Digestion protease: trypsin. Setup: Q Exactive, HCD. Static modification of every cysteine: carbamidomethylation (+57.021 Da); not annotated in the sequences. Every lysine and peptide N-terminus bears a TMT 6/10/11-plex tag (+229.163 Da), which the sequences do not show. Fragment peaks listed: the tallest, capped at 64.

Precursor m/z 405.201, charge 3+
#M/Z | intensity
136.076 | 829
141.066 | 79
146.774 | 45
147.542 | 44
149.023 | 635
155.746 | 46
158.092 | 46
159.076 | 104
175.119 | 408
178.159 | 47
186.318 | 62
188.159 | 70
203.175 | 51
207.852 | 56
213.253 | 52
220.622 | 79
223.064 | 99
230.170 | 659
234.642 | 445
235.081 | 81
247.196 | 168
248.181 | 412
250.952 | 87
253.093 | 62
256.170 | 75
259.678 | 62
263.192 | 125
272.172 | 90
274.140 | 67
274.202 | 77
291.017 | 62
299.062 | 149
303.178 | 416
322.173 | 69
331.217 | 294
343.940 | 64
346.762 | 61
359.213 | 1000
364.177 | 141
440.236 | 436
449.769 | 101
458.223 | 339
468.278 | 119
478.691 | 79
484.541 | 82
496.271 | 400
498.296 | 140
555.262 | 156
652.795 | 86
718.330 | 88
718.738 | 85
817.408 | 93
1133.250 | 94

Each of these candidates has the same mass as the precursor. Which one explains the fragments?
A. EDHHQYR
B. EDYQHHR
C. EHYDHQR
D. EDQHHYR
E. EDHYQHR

C, which is EHYDHQR. Counting the matched b and y ions gives 2 for A, 2 for B, 8 for C, 2 for D and 4 for E.

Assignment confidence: secure
Ion assignments: 136.08 [imm. Y]; 158.09 [y1-NH3]; 175.12 [y1]; 220.62 [y3²⁺]; 230.17 [whole tag]; 253.09 [internal DH]; 303.18 [y2]; 331.22 [a1]; 359.21 [b1]; 440.24 [y3]; 468.28 [a2]; 496.27 [b2]; 555.26 [y4]; 718.33 [y5]